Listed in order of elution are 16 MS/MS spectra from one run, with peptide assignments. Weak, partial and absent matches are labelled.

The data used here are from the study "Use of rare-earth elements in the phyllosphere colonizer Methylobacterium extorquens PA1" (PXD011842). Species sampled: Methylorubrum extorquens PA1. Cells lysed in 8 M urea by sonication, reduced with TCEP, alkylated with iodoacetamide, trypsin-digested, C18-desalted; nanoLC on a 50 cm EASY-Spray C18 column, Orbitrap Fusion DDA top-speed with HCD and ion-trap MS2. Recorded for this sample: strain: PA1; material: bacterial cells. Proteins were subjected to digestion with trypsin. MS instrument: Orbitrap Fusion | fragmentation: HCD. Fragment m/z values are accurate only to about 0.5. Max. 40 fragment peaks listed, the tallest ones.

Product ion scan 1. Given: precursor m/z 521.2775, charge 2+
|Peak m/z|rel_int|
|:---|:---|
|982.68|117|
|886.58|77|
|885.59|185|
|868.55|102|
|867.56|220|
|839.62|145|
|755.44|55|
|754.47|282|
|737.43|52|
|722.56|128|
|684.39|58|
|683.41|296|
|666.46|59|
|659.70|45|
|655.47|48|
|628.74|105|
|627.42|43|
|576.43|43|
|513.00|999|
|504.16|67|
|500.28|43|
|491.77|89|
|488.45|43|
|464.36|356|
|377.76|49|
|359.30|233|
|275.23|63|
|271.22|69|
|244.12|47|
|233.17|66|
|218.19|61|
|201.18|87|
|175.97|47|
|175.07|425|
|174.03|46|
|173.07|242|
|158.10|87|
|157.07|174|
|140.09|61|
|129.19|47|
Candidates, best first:
1. RYYAEAIR, 0.99
Chemical formula: C47H72N14O13; Calculated monoisotopic mass: 1040.5403 Da; Bond coverage: 6 of 7; Order not shown by the fragments: Y3-A4
Peaks accounted for: y1 at 175.07 | y3 at 359.30 | y4 at 488.45 | y6 at 722.56 | y7 at 885.59 | b5 at 683.41 | b6 at 754.47 | b6²⁺ at 377.76 | b7 at 867.56 | b5-NH3 at 666.46 | b6-NH3 at 737.43 | a1 at 129.19 | a5 at 655.47 | a7 at 839.62 | b5 iso1 at 684.39 | b6 iso1 at 755.44 | y7 iso1 at 886.58

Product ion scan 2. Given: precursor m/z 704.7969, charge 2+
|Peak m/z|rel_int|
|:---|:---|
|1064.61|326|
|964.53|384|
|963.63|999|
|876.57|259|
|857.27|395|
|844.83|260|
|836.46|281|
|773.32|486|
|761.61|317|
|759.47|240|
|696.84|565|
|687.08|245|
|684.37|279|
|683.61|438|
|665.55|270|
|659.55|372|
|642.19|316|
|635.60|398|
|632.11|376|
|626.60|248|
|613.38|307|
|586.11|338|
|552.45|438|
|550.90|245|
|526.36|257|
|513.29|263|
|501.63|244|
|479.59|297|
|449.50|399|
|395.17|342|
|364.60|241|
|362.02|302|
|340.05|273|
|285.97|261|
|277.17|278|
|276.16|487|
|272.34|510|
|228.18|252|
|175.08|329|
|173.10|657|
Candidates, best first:
1. DGDGTSDDEQITR, 0.99
Chemical formula: C53H85N17O28; Calculated monoisotopic mass: 1407.5750 Da; Bond coverage: 7 of 12; Order not shown by the fragments: D1-G2, D3-G4, D8-I11
Peaks accounted for: y1 at 175.08 | y2 at 276.16 | y6 at 761.61 | y7 at 876.57 | y8 at 963.63 | y9 at 1064.61 | b2 at 173.10 | y8 iso1 at 964.53

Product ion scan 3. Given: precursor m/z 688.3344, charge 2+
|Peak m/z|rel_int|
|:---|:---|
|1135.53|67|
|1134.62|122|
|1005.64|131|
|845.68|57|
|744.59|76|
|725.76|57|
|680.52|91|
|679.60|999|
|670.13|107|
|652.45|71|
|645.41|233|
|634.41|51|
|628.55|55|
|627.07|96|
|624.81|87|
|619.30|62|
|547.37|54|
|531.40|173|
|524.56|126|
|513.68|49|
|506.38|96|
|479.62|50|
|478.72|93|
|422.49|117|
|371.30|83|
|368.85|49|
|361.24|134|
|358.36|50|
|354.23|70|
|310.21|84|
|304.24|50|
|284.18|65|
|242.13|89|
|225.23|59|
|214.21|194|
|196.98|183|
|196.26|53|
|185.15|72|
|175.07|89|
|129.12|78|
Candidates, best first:
1. QIEC(+57.02)TVNGIGER, 0.99
Chemical formula: C55H94N18O21S; Calculated monoisotopic mass: 1374.6562 Da; Bond coverage: 7 of 11; Order not shown by the fragments: Q1-I2, C4-T5, N7-I9
Peaks accounted for: y1 at 175.07 | y2 at 304.24 | y3 at 361.24 | y6 at 645.41 | y7 at 744.59 | y9 at 1005.64 | y10 at 1134.62 | b2 at 242.13 | b3 at 371.30 | y6-NH3 at 628.55 | b2-NH3 at 225.23 | b3-NH3 at 354.23 | a2 at 214.21 | y5 or b4 at 531.40 | prec-H2O²⁺ at 679.60 | y10 iso1 at 1135.53

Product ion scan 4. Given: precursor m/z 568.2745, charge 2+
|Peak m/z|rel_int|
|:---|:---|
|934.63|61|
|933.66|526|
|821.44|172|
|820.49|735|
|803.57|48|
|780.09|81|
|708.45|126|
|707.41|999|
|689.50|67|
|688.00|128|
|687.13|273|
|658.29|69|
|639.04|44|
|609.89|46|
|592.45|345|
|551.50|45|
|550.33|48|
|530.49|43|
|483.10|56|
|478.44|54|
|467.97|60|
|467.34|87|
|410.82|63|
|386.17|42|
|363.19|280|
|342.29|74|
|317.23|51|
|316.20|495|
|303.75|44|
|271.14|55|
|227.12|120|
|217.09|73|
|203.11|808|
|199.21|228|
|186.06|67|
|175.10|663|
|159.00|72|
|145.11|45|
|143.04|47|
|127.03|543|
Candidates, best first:
1. AMLLDNDSTR, 0.99
Chemical formula: C45H78N14O18S; Calculated monoisotopic mass: 1134.5339 Da; Bond coverage: 6 of 9; Order not shown by the fragments: A1-M2, S8-R10
Peaks accounted for: y3 at 363.19 | y4 at 478.44 | y5 at 592.45 | y6 at 707.41 | y7 at 820.49 | y7²⁺ at 410.82 | y8 at 933.66 | y8²⁺ at 467.34 | b2 at 203.11 | b3 at 316.20 | b6 at 658.29 | y6-H2O at 689.50 | y1 or a2 at 175.10 | y6 iso1 at 708.45 | y7 iso1 at 821.44 | y8 iso1 at 934.63

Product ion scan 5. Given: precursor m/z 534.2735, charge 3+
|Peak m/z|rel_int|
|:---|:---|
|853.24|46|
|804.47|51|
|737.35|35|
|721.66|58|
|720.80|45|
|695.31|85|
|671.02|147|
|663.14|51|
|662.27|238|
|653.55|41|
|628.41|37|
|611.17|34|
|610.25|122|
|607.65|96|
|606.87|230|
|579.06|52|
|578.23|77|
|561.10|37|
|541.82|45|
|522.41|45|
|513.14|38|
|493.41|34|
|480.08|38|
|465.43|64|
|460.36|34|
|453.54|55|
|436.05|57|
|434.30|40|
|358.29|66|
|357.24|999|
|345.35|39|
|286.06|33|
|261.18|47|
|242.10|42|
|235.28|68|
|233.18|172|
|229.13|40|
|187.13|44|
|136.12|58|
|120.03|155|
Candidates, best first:
1. FLQGPETDPRDVAR, 0.99
Chemical formula: C69H109N21O23; Calculated monoisotopic mass: 1599.8005 Da; Bond coverage: 8 of 13; Order not shown by the fragments: F1-L2, P5-E6, T7-D8, V12-R14
Peaks accounted for: y3 at 345.35 | y4 at 460.36 | y6²⁺ at 357.24 | y8²⁺ at 465.43 | y10²⁺ at 578.23 | y11²⁺ at 606.87 | y12²⁺ at 671.02 | b2 at 261.18 | b9²⁺ at 493.41 | y2-NH3 at 229.13 | y6-H2O at 695.31 | a2 at 233.18 | y12-NH3²⁺ or y12-H2O²⁺ at 662.27 | immonium F at 120.03

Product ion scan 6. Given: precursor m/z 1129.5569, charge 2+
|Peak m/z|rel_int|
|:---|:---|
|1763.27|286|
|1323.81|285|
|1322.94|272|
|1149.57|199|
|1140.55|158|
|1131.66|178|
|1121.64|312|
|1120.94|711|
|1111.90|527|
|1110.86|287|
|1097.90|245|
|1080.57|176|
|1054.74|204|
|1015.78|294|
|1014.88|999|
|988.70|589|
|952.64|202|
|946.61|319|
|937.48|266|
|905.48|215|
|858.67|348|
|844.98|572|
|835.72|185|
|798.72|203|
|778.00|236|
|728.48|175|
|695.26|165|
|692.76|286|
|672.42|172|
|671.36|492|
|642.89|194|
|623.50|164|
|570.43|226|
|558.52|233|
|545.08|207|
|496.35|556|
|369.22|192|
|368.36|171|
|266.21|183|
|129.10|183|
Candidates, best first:
1. DDHKPIETPDGPAVDTPGIGAR, 0.90
Chemical formula: C96H152N28O35; Calculated monoisotopic mass: 2257.0975 Da; Bond coverage: 8 of 21; Order not shown by the fragments: P5-E7, P9-D10, G11-D15, P17-R22
Peaks accounted for: y6 at 570.43 | y7 at 671.36 | y12 at 1110.86 | y14 at 1322.94 | y18 at 1763.27 | y20²⁺ at 1014.88 | b3 at 368.36 | b4 at 496.35 | b7 at 835.72 | b16²⁺ at 844.98 | b10-NH3 at 1131.66 | prec-H2O²⁺ at 1120.94 | y7 iso1 at 672.42

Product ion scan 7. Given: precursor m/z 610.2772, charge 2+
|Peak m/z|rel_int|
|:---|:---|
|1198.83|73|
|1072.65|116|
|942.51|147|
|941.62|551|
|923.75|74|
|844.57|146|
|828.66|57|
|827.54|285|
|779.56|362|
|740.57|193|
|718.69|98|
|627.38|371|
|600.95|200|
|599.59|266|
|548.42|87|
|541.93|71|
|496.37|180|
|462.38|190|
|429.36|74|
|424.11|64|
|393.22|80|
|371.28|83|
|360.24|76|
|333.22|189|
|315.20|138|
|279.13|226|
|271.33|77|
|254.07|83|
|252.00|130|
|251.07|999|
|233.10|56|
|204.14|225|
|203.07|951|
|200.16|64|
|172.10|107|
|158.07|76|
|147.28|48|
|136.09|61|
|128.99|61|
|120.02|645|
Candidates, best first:
1. FMNSIMYEGK, 0.99
Chemical formula: C54H82N12O16S2; Calculated monoisotopic mass: 1218.5413 Da; Bond coverage: 8 of 9; Order not shown by the fragments: E8-G9
Peaks accounted for: y1 at 147.28 | y3 at 333.22 | y4 at 496.37 | y5 at 627.38 | y6 at 740.57 | y7 at 827.54 | y8 at 941.62 | y9 at 1072.65 | b2 at 279.13 | b3 at 393.22 | y3-H2O at 315.20 | b4-H2O at 462.38 | a2 at 251.07 | immonium Y at 136.09 | y7 iso1 at 828.66 | y8 iso1 at 942.51

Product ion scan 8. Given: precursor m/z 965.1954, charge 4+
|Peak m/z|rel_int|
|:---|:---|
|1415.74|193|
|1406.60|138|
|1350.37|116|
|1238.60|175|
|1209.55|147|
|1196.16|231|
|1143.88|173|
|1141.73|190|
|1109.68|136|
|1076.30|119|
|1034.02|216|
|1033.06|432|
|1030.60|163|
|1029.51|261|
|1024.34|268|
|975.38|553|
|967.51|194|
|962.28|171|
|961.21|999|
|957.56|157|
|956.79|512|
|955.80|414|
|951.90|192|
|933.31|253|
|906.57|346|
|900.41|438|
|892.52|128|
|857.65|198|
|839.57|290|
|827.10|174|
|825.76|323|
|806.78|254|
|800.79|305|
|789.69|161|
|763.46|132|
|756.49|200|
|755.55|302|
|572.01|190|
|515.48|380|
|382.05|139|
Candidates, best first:
1. EGNEAVYRPTC(+57.02)HYAYHPANDAVLSLHEMWGNAGK, 0.90
Chemical formula: C169H245N49O52S2; Calculated monoisotopic mass: 3856.7475 Da; Bond coverage: 9 of 33; Order not shown by the fragments: E1-E4, A5-Y13, A14-Y15, P17-V22, L23-S24, E27-M28, W29-K34
Peaks accounted for: y8 at 892.52 | y9 at 1029.51 | y9²⁺ at 515.48 | y10²⁺ at 572.01 | y18²⁺ at 955.80 | y19²⁺ at 1024.34 | y30³⁺ at 1143.88 | b13²⁺ at 789.69 | b16²⁺ at 975.38 | b22³⁺ at 839.57 | b28³⁺ at 1076.30 | y7 or b7 at 763.46 | b25-NH3²⁺ or b25-H2O²⁺ at 1406.60 | y9 iso1 at 1030.60

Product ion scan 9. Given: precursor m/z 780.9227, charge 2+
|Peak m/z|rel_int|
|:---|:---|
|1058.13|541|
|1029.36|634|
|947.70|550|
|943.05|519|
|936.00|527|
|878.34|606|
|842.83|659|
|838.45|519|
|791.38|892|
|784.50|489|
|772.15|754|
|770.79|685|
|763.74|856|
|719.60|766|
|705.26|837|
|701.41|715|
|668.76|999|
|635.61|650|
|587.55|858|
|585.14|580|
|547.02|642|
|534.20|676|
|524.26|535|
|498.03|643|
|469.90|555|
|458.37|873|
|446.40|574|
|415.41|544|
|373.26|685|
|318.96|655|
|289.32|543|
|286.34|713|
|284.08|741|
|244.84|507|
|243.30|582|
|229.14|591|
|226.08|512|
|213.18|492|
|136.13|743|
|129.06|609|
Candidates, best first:
1. GPAFLKDLGGLESTR, 0.90
Chemical formula: C69H113N19O22; Calculated monoisotopic mass: 1559.8308 Da; Bond coverage: 4 of 14; Order not shown by the fragments: G1-A3, L5-K6, D7-L8, G9-R15
Peaks accounted for: y7 at 719.60 | y9 at 947.70 | y12²⁺ at 668.76 | b4 at 373.26 | b8 at 842.83 | prec-H2O²⁺ at 772.15

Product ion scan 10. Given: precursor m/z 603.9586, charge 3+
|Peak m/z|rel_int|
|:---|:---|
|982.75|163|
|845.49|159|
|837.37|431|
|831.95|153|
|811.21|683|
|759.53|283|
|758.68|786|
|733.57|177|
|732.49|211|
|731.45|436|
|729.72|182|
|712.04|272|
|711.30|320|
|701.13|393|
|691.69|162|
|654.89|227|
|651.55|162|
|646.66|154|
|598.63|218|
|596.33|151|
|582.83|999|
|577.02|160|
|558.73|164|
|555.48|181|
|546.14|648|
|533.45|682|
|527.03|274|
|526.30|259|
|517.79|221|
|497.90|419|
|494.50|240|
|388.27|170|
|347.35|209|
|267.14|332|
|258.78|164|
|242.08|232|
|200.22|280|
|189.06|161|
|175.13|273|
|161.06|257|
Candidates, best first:
1. M(+15.99)FDVQREELIWGDR, 0.99
Chemical formula: C79H120N22O25S; Calculated monoisotopic mass: 1808.8516 Da; Bond coverage: 9 of 13; Order not shown by the fragments: Q5-E8, G12-D13
Peaks accounted for: y1 at 175.13 | y3 at 347.35 | y4 at 533.45 | y5 at 646.66 | y10²⁺ at 651.55 | y11²⁺ at 701.13 | y12²⁺ at 758.68 | y13²⁺ at 831.95 | b8²⁺ at 526.30 | b9²⁺ at 582.83 | a2 at 267.14

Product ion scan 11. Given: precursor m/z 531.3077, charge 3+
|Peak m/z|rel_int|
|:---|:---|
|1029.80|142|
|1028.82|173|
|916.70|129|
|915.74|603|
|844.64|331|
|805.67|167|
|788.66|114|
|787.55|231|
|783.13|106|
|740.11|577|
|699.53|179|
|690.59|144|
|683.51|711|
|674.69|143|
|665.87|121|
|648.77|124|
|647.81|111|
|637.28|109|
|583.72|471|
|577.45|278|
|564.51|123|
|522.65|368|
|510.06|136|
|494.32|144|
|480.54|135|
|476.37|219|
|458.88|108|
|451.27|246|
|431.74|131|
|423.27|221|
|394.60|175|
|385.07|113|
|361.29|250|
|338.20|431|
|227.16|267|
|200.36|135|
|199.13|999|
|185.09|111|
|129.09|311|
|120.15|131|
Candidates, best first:
1. LLAEHLAGPLTDLTK, 0.99
Chemical formula: C72H122N18O22; Calculated monoisotopic mass: 1590.8981 Da; Bond coverage: 12 of 14; Order not shown by the fragments: L13-K15
Peaks accounted for: y3 at 361.29 | y4 at 476.37 | y5 at 577.45 | y6 at 690.59 | y7 at 787.55 | y8 at 844.64 | y9 at 915.74 | y10 at 1028.82 | y11²⁺ at 583.72 | y12²⁺ at 647.81 | y13²⁺ at 683.51 | y14²⁺ at 740.11 | b2 at 227.16 | b5 at 564.51 | b8 at 805.67 | y1-H2O at 129.09 | y13-H2O²⁺ at 674.69 | a2 at 199.13 | y7²⁺ or b8-H2O²⁺ at 394.60 | y7 iso1 at 788.66 | y9 iso1 at 916.70 | y10 iso1 at 1029.80

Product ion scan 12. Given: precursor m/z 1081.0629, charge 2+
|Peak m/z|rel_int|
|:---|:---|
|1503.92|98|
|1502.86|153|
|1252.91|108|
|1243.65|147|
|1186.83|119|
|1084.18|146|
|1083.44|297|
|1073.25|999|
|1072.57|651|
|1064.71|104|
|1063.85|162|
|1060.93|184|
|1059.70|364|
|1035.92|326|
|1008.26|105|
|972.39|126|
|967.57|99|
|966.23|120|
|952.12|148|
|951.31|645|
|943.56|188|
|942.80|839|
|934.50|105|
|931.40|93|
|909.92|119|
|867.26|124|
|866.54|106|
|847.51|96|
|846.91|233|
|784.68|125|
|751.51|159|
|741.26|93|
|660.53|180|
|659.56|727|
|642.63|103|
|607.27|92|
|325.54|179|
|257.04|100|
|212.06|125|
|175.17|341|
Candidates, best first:
1. FLPNLC(+57.02)NVTLQSDTLNRR, 0.60
Peaks accounted for: y1 at 175.17 | y5 at 659.56 | y16²⁺ at 951.31 | b9 at 1059.70 | b13 at 1502.86 | y10-NH3 at 1186.83 | y5 iso1 at 660.53 | b13 iso1 at 1503.92

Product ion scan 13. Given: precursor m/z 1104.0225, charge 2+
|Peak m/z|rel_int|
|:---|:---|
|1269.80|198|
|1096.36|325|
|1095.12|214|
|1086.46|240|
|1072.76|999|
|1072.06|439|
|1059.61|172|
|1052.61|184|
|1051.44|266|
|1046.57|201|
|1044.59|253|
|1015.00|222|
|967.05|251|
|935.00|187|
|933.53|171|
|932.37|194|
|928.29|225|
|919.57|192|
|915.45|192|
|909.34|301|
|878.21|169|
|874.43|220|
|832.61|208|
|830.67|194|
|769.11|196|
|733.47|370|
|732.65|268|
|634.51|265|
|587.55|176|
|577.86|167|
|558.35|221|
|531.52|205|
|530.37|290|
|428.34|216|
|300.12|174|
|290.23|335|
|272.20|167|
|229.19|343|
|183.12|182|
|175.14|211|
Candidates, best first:
1. DC(+57.02)DGTM(+15.99)LEINPLVVTKDDR, 0.99
Chemical formula: C90H151N25O35S2; Calculated monoisotopic mass: 2206.0246 Da; Bond coverage: 9 of 18; Order not shown by the fragments: C2-D3, G4-E8, N10-L12, T15-D17
Peaks accounted for: y1 at 175.14 | y2 at 290.23 | y5 at 634.51 | y6 at 733.47 | y7 at 832.61 | y11 at 1269.80 | y16²⁺ at 909.34 | y18²⁺ at 1046.57 | b9 at 1051.44 | y2-H2O at 272.20 | prec-H2O²⁺ at 1095.12 | b9 iso1 at 1052.61

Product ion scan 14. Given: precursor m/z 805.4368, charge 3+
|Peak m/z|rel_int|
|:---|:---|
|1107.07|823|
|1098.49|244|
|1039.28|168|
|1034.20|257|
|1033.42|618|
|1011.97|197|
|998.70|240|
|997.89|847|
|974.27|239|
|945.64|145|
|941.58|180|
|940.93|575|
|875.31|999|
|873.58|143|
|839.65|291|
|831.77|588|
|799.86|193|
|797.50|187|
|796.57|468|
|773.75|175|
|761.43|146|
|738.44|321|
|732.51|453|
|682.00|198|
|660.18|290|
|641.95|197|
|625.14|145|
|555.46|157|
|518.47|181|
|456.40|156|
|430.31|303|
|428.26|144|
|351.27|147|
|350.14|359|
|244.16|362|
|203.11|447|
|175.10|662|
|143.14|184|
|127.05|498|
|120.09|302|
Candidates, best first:
1. AMFANMSAALIKHEQIVTTLPK, 0.90
Chemical formula: C108H180N28O30S2; Calculated monoisotopic mass: 2413.2862 Da; Bond coverage: 8 of 21; Order not shown by the fragments: A1-M2, A8-K12, H13-L20, P21-K22
Peaks accounted for: y2 at 244.16 | y15²⁺ at 831.77 | y16²⁺ at 875.31 | y17²⁺ at 940.93 | y18²⁺ at 997.89 | y19²⁺ at 1033.42 | y20²⁺ at 1107.07 | y20³⁺ at 738.44 | b2 at 203.11 | b3 at 350.14 | b12²⁺ at 625.14 | a2 at 175.10 | prec-H2O³⁺ at 799.86 | immonium F at 120.09

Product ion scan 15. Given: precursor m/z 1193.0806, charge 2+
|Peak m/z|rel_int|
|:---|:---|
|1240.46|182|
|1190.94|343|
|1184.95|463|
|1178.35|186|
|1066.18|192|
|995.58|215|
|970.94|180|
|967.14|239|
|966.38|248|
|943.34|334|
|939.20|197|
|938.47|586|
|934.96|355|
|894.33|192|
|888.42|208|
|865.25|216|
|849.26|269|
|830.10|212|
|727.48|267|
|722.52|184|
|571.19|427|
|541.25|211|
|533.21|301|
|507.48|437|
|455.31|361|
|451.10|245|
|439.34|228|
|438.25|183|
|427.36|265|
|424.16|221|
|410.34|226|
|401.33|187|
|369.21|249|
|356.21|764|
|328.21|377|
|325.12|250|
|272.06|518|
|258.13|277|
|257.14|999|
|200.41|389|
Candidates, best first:
1. GAQVVGPVGNVDDALAM(+15.99)IETC(+57.02)PR, 0.60
Peaks accounted for: y2 at 272.06 | y4 at 533.21 | b3 at 257.14 | b4 at 356.21 | b5 at 455.31 | b5-NH3 at 438.25 | a4 at 328.21 | a5 at 427.36 | prec-NH3²⁺ at 1184.95

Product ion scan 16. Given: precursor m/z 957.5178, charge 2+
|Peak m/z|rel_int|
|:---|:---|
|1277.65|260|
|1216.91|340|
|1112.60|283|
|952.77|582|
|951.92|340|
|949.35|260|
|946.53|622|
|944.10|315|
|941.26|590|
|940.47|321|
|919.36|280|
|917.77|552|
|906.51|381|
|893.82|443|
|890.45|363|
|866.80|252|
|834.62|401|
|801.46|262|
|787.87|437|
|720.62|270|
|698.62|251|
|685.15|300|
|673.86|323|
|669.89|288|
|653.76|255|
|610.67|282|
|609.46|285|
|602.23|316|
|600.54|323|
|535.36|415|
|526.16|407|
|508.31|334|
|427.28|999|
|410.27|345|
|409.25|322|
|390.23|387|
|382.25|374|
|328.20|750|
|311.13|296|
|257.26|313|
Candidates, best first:
1. AVGAGAVGDPTIAWLAAAFR, 0.90
Chemical formula: C88H136N24O24; Calculated monoisotopic mass: 1913.0159 Da; Bond coverage: 5 of 19; Order not shown by the fragments: A1-A6, G8-D9, P10-A13, W14-L15, A16-R20
Peaks accounted for: y5 at 535.36 | y7 at 834.62 | y11 at 1216.91 | b6 at 427.28 | b7 at 526.16 | b9 at 698.62 | b6-H2O at 409.25 | b7-H2O at 508.31